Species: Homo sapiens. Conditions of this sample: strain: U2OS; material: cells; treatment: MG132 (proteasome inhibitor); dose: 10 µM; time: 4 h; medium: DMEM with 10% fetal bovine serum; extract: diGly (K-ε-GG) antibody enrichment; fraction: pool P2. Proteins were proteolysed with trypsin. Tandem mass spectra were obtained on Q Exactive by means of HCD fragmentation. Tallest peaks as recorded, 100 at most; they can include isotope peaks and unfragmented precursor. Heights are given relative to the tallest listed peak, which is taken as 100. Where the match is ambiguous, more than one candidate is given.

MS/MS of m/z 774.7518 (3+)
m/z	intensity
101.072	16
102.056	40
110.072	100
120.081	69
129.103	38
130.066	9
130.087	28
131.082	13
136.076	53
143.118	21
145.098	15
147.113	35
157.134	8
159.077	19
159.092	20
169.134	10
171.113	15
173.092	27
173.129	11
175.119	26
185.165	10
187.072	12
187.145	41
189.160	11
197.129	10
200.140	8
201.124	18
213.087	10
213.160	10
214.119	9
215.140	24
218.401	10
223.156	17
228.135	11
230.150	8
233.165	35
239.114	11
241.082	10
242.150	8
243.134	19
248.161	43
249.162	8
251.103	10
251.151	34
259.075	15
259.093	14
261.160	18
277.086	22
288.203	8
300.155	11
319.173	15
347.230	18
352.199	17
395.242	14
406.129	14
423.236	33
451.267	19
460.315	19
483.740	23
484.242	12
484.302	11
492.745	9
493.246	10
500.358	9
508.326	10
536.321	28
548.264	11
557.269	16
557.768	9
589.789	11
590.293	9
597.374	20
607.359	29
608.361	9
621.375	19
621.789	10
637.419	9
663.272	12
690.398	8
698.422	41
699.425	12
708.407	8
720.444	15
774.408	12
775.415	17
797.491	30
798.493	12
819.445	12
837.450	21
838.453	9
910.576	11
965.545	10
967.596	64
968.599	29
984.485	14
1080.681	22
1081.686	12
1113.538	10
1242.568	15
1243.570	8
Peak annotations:
147.11: y1
248.16: y2
347.23: y3
460.32: y4
597.37: y5
698.42: y6
797.49: y7
910.58: y8
967.60: y9
484.30: y9++
1080.68: y10
173.09: b2
423.24: b4
536.32: b5
607.36: b6
708.41: b7
837.45: b8
984.49: b9
492.75: b9++
1113.54: b10
557.27: b10++
1242.57: b11
621.79: b11++
129.10: y1-H2O
130.09: y1-NH3
230.15: y2-H2O
690.40: b7-H2O
819.45: b8-H2O
483.74: b9-H2O++
548.26: b10-H2O++
145.10: a2
395.24: a4
508.33: a5
143.12: internal LG-CO
171.11: internal LG
173.13: internal VT-CO
185.17: internal LV-CO
201.12: internal VT
213.16: internal LV
215.14: internal EL-CO
223.16: internal LH-CO
239.11: internal TH
241.08: internal EE-H2O
243.13: internal EL
251.15: internal LH
259.08: internal EM(+15.99)-H2O
259.09: internal EE
277.09: internal EM(+15.99)
300.16: internal ELG
352.20: internal THL
406.13: internal EM(+15.99)E
451.27: internal LVTH
102.06: immonium E
110.07: immonium H
249.16: y2 isotope
484.24: b9-H2O++ isotope
493.25: b9++ isotope
557.77: b10++ isotope
608.36: b6 isotope
699.43: y6 isotope
798.49: y7 isotope
838.45: b8 isotope
968.60: y9 isotope
1081.69: y10 isotope
1243.57: b11 isotope
Candidate: TALHLATEM(+15.99)EELGLVTHLVTK
Reliability: secure, 99%
Competing matches: none close
Mods: oxidation on M9; Chemical formula: C102H172N26O33S; Precursor error: +1.5 ppm; Backbone bonds with an ion: 18 of 20; Taxon: Homo sapiens; Precursor neutral mass: 2321.234 Da; Stretches of unproven order: T1-A2, L3-H4